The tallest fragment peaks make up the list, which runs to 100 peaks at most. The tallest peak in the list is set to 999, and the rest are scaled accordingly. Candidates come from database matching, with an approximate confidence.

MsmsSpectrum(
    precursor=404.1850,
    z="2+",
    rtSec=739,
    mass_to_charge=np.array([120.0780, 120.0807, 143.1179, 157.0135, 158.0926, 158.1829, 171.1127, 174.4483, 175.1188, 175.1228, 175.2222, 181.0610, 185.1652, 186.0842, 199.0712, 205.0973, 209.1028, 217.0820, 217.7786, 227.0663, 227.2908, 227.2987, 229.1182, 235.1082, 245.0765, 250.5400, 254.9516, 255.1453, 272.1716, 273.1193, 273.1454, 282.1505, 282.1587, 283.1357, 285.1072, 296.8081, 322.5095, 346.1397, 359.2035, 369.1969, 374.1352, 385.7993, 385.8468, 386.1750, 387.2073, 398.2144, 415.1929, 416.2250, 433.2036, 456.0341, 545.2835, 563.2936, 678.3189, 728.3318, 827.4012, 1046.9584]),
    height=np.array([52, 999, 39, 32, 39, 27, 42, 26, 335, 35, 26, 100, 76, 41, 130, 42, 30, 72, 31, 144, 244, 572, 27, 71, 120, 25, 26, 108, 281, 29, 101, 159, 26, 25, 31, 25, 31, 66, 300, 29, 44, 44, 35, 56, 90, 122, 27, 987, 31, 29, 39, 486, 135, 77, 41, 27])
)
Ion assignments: {"y1 +R": 175.1188, "y2 +P": 272.1716, "y3 +S": 359.2035, "y4 +G": 416.2250, "y5 +F": 563.2936, "y5(2+)": 282.1505, "y6 +D": 678.3189, "b2 +ED": 245.0765, "y1-NH3": 158.0926, "y2-NH3": 255.1453, "y4-H2O": 398.2144, "y5-H2O": 545.2835, "y5-H2O(2+)": 273.1454, "b2-H2O": 227.0663, "b3-H2O": 374.1352, "a2": 217.0820, "internal-FG": 205.0973, "imm. F": 120.0807}
Peptide matches:
- EDFGSPR [almost certain]
Molecular formula: C34H50N10O13
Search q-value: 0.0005
Precursor neutral mass: 806.355 Da

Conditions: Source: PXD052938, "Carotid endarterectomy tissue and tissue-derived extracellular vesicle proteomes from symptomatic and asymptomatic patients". The sample analysed here came from Homo sapiens. The peptides come from proteins digested with trypsin. Spectra were recorded on Orbitrap Exploris 480 using HCD fragmentation.